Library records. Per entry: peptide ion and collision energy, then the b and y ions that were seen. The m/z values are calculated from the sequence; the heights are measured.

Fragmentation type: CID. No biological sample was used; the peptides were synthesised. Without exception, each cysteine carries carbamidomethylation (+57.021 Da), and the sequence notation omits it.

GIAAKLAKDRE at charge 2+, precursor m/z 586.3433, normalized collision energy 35
171.113	5	b2
242.150	23	b3
304.162	26	y2
309.664	1	y5++
313.187	18	b4
366.206	4	y6++
419.188	30	y3
430.253	18	y7++
434.766	2	b9++
441.282	9	b5
465.772	21	y8++
501.291	74	y9++
512.817	58	b10++
547.283	30	y4
554.366	35	b6
557.833	5	y10++
618.321	70	y5
625.403	17	b7
731.405	100	y6
753.498	30	b8
859.500	30	y7
868.525	19	b9
930.537	12	y8
1001.574	6	y9
1024.626	7	b10

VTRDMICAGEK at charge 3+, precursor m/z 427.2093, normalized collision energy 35
147.113	2	y1
201.123	2	b2
236.629	1	b4++
282.626	36	y5++
302.150	8	b5++
333.177	15	y3
339.168	8	y6++
357.224	1	b3
358.692	24	b6++
404.214	41	y4
438.707	9	b7++
472.251	2	b4
474.225	5	b8++
502.736	1	b9++
540.252	24	y9++
564.245	100	y5
567.258	2	b10++
590.776	63	y10++
603.292	29	b5
677.329	8	y6
716.376	17	b6

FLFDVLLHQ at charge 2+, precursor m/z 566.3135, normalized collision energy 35
261.160	27	b2
284.135	15	y2
397.219	16	y3
408.228	8	b3
436.237	7	y7++
492.779	4	y8++
510.303	31	y4
523.255	14	b4
609.372	11	y5
622.324	19	b5
724.399	21	y6
735.408	13	b6
848.492	18	b7
871.467	100	y7
984.551	2	y8
985.551	25	b8

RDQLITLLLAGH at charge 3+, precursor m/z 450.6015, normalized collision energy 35
136.571	2	b2++
156.077	25	y1
199.113	7	y4++
200.601	3	b3++
213.098	14	y2
255.655	12	y5++
272.135	1	b2
284.135	48	y3
312.197	23	y6++
313.685	7	b5++
362.721	21	y7++
364.208	25	b6++
397.219	88	y4
400.194	5	b3
419.263	9	y8++
420.751	64	b7++
477.293	100	b8++
510.303	51	y5
513.278	9	b4
533.835	40	b9++
539.835	4	y10++
569.353	24	b10++
597.348	12	y11++
597.864	10	b11++
623.388	24	y6
626.362	13	b5
724.435	7	y7
727.410	12	b6
840.494	15	b7
953.578	4	b8

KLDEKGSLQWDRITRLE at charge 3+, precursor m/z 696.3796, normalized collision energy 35
242.186	2	b2
357.213	6	b3
394.243	19	y6++
486.256	3	b4
518.293	2	y4
544.796	2	y8++
608.825	5	y9++
614.351	10	b5
631.377	4	y5
665.367	6	y10++
671.372	3	b6
708.883	8	y11++
728.881	5	b12++
737.394	94	y12++
785.423	1	b13++
787.478	7	y6
801.442	54	y13++
835.947	3	b14++
865.963	72	y14++
871.488	3	b8
913.997	6	b15++
923.476	100	y15++
970.539	3	b16++
980.018	59	y16++
1300.653	3	b11

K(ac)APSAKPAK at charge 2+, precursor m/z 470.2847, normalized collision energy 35
147.113	3	y1
242.150	36	b2
249.140	1	b5++
257.671	1	y5++
315.203	7	y3
349.713	13	y7++
361.713	1	b7++
385.232	2	y8++
397.232	5	b8++
426.235	9	b4
443.298	6	y4
497.272	5	b5
514.335	2	y5
601.367	4	y6
625.367	6	b6
698.420	100	y7
722.420	1	b7
793.457	6	b8